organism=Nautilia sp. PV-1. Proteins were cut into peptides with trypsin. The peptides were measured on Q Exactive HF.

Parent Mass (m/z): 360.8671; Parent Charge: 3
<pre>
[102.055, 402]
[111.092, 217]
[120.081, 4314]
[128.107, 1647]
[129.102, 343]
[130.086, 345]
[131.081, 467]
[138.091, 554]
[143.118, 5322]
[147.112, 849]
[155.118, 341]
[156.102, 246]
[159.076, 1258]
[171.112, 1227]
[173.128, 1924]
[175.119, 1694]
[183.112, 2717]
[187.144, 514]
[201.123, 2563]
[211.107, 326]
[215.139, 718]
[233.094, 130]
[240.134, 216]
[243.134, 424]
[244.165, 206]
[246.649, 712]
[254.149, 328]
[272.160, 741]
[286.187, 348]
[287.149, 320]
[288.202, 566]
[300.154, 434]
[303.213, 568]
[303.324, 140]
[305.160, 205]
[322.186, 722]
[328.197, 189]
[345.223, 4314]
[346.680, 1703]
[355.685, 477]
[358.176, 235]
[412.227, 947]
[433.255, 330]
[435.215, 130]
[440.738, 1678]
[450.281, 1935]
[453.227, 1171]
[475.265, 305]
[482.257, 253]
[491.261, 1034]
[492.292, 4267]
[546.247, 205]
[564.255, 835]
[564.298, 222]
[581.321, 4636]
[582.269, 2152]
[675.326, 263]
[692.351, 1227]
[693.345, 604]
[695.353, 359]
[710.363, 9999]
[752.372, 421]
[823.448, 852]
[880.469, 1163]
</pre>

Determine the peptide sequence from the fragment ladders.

The neutral mass is 1079.579 Da for the 3+ precursor at m/z 360.8671.

Stepping through the y ions from the C-terminus, beginning from water plus a proton (19.018):
y1 147.112: +128.094 = K
y2 303.213: +156.101 = R
y3 450.281: +147.068 = F
y4 581.321: +131.040 = M
y5 710.363: +129.042 = E
y6 823.448: +113.085 = L/I
y7 880.469: +57.021 = G
Step from the last y ion to MH+: 200.12 = possibly L/I + S, or T + V (order not shown)

Putting the steps together: (200.12 Da)GLEMFRK. This is not a full sequence. Each L may be isoleucine.

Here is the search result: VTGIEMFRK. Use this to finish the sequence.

Gap 200.12 -> VT (200.116)
The peptide's calculated mass is 1079.580 Da.

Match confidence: 99%
Peak labels: 102.055 -> imm(E) | 120.081 -> imm(F) | 129.102 -> y1-H2O | 130.086 -> y1-NH3 | 131.081 -> int. TG-CO | 143.118 -> int. GI-CO | 147.112 -> y1 | 159.076 -> int. TG | 171.112 -> int. GI | 173.128 -> a2 | 183.112 -> b2-H2O | 201.123 -> b2 | 215.139 -> int. IE-CO | 240.134 -> b3-H2O | 243.134 -> int. IE | 254.149 -> int. TGI-H2O | 272.160 -> int. TGI | 286.187 -> y2-NH3 | 300.154 -> int. GIE | 303.213 -> y2 | 346.680 -> y5-H2O(2+) | 355.685 -> y5(2+) | 412.227 -> y6(2+) | 433.255 -> y3-NH3 | 435.215 -> int. MFR | 440.738 -> y7(2+) | 450.281 -> y3 | 482.257 -> b5-H2O | 491.261 -> y8(2+) | 564.255 -> int. EMFR | 564.298 -> y4-NH3 | 581.321 -> y4 | 692.351 -> y5-H2O | 710.363 -> y5 | 823.448 -> y6 | 880.469 -> y7